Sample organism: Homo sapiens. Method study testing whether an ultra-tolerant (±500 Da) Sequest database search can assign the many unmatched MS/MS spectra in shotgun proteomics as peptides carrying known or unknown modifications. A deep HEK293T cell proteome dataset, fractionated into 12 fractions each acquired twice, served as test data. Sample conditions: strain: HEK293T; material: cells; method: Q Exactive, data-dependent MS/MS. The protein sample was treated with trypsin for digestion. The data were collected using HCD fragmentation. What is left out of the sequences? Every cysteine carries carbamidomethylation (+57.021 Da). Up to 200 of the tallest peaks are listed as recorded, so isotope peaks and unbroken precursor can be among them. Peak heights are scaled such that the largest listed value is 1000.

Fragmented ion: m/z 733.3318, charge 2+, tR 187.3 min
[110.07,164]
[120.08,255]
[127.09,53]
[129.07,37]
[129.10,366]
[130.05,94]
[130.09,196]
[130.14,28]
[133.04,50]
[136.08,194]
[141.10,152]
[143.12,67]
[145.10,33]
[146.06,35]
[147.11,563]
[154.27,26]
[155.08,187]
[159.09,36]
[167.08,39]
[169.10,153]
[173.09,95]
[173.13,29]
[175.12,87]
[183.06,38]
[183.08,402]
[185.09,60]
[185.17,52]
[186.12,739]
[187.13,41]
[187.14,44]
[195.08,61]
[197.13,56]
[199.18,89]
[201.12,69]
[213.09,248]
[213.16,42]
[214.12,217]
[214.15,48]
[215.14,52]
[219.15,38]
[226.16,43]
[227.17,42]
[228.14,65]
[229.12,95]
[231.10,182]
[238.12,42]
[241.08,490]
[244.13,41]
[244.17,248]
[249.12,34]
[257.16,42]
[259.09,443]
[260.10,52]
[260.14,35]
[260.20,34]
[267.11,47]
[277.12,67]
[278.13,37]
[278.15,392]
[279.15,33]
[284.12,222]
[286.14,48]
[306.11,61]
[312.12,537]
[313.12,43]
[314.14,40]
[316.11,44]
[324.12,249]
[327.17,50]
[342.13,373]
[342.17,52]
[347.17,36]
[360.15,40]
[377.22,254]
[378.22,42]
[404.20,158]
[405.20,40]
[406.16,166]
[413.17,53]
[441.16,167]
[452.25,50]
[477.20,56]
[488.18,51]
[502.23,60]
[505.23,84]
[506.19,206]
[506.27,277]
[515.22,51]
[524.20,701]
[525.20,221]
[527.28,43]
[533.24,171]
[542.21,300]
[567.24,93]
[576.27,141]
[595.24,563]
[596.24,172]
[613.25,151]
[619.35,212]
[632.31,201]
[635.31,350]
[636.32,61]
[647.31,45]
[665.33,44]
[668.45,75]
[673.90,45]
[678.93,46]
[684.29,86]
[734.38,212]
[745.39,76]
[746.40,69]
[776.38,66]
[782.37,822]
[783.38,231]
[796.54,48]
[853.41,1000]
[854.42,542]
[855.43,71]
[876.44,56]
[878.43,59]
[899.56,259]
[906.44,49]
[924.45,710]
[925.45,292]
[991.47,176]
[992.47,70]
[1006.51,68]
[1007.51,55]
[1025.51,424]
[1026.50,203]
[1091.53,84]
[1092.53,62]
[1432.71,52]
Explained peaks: y7 (853.41); y6 (782.37); y8 (924.45); b5-H2O (524.20); y1 (147.11); b6-H2O (595.24); y7 isotope (854.42); b3 (312.12); int. EE-H2O (241.08); int. EE (259.09); y9 (1025.51); b2 (183.08); y2 (278.15); y1-H2O (129.10); y5 (635.31); b5 (542.21); y8 isotope (925.45); y4 (506.27); immonium F (120.08); y3 (377.22); int. ET-H2O (213.09); y6 isotope (783.38); a3 (284.12); b5-H2O isotope (525.20); y1-NH3 (130.09); a2 (155.08); int. ET (231.10); b6-H2O isotope (596.24); b4 (441.16); int. FEE (406.16); b6 (613.25); int. EV (229.12); int. TA (173.09); b7 (684.29); int. FEEV (505.23); y7 2nd isotope (855.43); int. EV-CO (201.12); int. FE (277.12); y5 isotope (636.32); int. AFEE (477.20); a4 (413.17); int. EE isotope (260.10); y8-H2O (906.44); b3 isotope (313.12); int. TAA (244.13); int. FE-CO (249.12); int. TA-CO (145.10)
Interpretation: [Gln->pyro-Glu]-QAEETAAFEEVMK - 99%
PTMs: cyclisation to pyroglutamate on the N-terminus | Chemical formula: C63H96N14O24S | Precursor mass error: +3.3 ppm | Intensity explained: 62% | Protein: CREB-regulated transcription coactivator 1 (CRTC1, Q6UUV9) | Organism: Homo sapiens | Measured neutral mass: 1464.649 Da | Order not fixed by the main ion series: Q1-A2